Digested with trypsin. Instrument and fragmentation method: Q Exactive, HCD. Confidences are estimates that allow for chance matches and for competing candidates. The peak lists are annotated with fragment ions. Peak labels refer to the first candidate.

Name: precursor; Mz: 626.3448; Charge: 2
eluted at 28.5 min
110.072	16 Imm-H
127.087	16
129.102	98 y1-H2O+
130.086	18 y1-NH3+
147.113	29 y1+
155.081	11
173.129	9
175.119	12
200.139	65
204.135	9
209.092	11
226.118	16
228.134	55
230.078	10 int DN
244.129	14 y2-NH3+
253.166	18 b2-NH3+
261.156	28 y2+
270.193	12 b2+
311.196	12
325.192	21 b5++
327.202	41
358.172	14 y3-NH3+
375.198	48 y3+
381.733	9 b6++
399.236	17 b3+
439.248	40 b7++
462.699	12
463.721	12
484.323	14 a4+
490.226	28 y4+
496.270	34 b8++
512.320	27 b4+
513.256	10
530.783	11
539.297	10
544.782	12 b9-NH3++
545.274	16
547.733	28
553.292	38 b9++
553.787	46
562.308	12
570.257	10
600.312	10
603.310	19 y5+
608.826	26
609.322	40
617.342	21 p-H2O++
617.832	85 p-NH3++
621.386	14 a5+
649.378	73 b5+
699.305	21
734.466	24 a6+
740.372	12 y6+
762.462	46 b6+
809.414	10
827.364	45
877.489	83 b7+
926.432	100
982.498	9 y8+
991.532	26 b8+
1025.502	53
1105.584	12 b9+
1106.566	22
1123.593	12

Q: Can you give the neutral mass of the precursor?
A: 1250.675 Da, calculated as (m/z − 1.00728) × 2.

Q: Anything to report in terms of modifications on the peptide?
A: No, nothing to report.

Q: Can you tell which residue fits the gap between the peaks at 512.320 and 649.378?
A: The match is histidine (H): gap 137.058, residue mass 137.059.

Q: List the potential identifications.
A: {"LRELHLDNNK": 0.99}

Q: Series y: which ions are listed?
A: y1, y2, y3, y4, y5, y6 and y8.

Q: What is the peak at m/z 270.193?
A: mz=270.193; ion=b2+; description=the first 2 residues (LR), charge 1+

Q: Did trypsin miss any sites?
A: The number of missed sites is 1: after R2.

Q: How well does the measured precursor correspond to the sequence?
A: Compared with the calculated m/z (626.3438), the error amounts to +1.5 ppm.